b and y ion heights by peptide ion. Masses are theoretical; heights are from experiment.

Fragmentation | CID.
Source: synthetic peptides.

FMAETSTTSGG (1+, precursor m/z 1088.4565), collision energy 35
  350.153,5 b3
  479.196,16 b4
  509.220,8 y6
  580.244,19 b5
  610.268,35 y7
  667.276,30 b6
  739.310,19 y8
  768.323,62 b7
  810.348,32 y9
  869.371,100 b8
  941.388,5 y10
  956.403,35 b9
  1013.424,76 b10

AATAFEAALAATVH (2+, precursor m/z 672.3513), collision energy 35
  244.129,1 b3
  255.145,6 y2
  315.166,8 b4
  341.698,4 y7 2+
  356.193,73 y3
  427.230,100 y4
  462.235,2 b5
  498.267,1 y5
  515.272,18 y10 2+
  550.790,2 y11 2+
  591.277,5 b6
  601.314,15 y12 2+
  611.351,49 y6
  636.833,9 y13 2+
  662.314,10 b7
  682.388,32 y7
  733.352,23 b8
  753.425,1 y8
  846.436,9 b9
  882.468,2 y9
  917.473,72 b10
  988.510,78 b11
  1029.536,25 y10
  1089.557,5 b12
  1201.621,2 y12

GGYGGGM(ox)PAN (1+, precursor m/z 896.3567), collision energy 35
  301.151,8 y3
  448.186,4 y4
  449.178,3 b6
  505.208,4 y5
  562.229,5 y6
  596.213,98 b7
  619.250,24 y7
  693.266,4 b8
  764.303,100 b9
  782.314,17 y8
  839.335,5 y9